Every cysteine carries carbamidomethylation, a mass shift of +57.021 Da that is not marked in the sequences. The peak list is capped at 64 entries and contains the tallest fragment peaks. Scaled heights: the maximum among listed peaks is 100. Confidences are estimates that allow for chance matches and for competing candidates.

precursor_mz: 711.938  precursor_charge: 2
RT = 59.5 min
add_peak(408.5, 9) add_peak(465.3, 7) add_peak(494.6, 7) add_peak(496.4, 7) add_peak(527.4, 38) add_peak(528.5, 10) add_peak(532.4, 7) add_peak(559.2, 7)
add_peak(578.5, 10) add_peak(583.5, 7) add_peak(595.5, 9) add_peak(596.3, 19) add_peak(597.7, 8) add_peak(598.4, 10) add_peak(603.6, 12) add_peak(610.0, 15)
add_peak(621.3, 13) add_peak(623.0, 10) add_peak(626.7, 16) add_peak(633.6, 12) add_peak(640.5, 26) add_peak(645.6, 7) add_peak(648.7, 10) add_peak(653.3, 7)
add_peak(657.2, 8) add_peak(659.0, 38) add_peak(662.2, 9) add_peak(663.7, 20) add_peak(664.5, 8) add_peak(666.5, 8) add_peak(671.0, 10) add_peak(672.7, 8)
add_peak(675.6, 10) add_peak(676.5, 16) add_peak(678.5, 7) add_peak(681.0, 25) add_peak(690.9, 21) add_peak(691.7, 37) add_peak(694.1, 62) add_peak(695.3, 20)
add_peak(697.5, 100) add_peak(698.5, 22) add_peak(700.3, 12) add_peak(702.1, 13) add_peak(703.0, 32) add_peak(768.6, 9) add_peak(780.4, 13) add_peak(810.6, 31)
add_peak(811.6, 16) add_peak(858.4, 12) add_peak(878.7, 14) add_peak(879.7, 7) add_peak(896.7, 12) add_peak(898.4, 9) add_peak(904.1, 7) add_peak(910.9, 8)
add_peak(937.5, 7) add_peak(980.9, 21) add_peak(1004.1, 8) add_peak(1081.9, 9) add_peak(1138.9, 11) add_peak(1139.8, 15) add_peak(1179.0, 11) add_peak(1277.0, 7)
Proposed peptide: GNLGTGLLGLPLAVK [0.50]; alternatively GNIGTGLLGLPLAVK [0.50]
The sequence fits with Ile and with Leu.
Peaks accounted for, assuming the first:
y5	527.4
y6	640.5
y7	697.5
y8	810.6
y12	1138.9
y13(2+)	626.7
b10	896.7
b14	1277.0
y11-H2O(2+)	532.4
b7-H2O	595.5
b7-NH3	596.3
precursor-H2O(2+)	703.0
y5 isotope	528.5
y7 isotope	698.5
y8 isotope	811.6

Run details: Organism: Canis lupus familiaris. The sample: treatment: GST-galectin 8 pull-down; extract: apical biotinylation and two-step affinity purification. The digesting enzyme was trypsin. Mass spectrometer LTQ Orbitrap Elite, fragmentation CID. Fragment masses are of low resolution, good to about 0.5 m/z.